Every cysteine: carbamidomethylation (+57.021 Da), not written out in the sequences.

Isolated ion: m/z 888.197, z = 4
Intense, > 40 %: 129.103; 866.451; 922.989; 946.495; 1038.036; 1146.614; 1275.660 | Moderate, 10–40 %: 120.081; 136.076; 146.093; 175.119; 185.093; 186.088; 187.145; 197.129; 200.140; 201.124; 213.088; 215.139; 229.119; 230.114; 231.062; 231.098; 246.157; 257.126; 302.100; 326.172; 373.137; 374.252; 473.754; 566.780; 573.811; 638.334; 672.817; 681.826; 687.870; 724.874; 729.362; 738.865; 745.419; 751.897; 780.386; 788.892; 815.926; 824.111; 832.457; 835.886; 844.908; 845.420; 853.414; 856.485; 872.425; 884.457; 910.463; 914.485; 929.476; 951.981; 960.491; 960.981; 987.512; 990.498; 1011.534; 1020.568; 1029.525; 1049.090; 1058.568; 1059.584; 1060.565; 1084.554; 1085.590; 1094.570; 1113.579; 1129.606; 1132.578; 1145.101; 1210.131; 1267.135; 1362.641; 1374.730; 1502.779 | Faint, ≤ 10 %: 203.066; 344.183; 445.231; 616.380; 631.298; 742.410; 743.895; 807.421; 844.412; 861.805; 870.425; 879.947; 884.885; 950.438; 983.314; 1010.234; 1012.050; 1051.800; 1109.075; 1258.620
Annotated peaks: 175.119 (y1+ +R) | 246.157 (y2+ +A) | 374.252 (y3+ +K) | 616.380 (y5+ +LE) | 745.419 (y6+ +E) | 832.457 (y7+ +S) | 946.495 (y8+ +N) | 473.754 (y8++) | 1059.584 (y9+ +L) | 1146.614 (y10+ +S) | 573.811 (y10++) | 1275.660 (y11+ +E) | 638.334 (y11++) | 1374.730 (y12+ +V) | 687.870 (y12++) | 1502.779 (y13+ +Q) | 751.897 (y13++) | 815.926 (y14++ +Q) | 866.451 (y15++ +T) | 922.989 (y16++ +L) | 987.512 (y17++ +E) | 1038.036 (y18++ +T) | 1094.570 (y19++ +I) | 1145.101 (y20++ +T) | 1267.135 (y22++ +DE) | 231.062 (b2+ +DD) | 302.100 (b3+ +A) | 373.137 (b4+ +A) | 742.410 (b7+ +KKL) | 566.780 (b11++) | 631.298 (b12++ +E) | 1362.641 (b13+ +T) | 681.826 (b13++) | 788.892 (b15++ +IT) | 853.414 (b16++ +E) | 929.476 (y8-NH3+) | 1258.620 (y11-NH3+) | 807.421 (y14-NH3++) | 914.485 (y16-NH3++) | 1029.525 (y18-NH3++) | 672.817 (b13-H2O++) | 729.362 (b14-H2O++) | 780.386 (b15-NH3++) | 844.412 (b16-H2O++) | 844.908 (b16-NH3++) | 203.066 (a2+) | 187.145 (int TI-CO) | 197.129 (int TI-H2O) | 200.140 (int AK) | 201.124 (int LS) | 213.088 (int ET-H2O) | 215.139 (int TI) | 229.119 (int VE) | 230.114 (int TQ) | 231.098 (int ET) | 257.126 (int QQ) | 326.172 (int ETI-H2O) | 344.183 (int ETI) | 445.231 (int ETIT)
Potential peptides:
- DDAAKKLSTSDETITELTQQVESLNSELEKAR - almost certain, 99%
PTMs: none; Elemental formula: C147H249N41O60; Calculated mass: 3548.7693 Da; Share of listed intensity explained: 71%; Bonds covered: 25 of 31; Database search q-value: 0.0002; Neutral mass: 3548.759 Da

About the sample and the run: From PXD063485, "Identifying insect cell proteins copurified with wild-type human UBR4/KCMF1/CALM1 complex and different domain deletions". organism=Trichoplusia ni. Sample details: strain: High Five cells; material: purified recombinant human UBR4/KCMF1/CALM1 complex with copurified insect proteins; extract: HisTrap affinity and size-exclusion purification. The protease used was Asp-N. Acquisition: HCD on Orbitrap Exploris 480.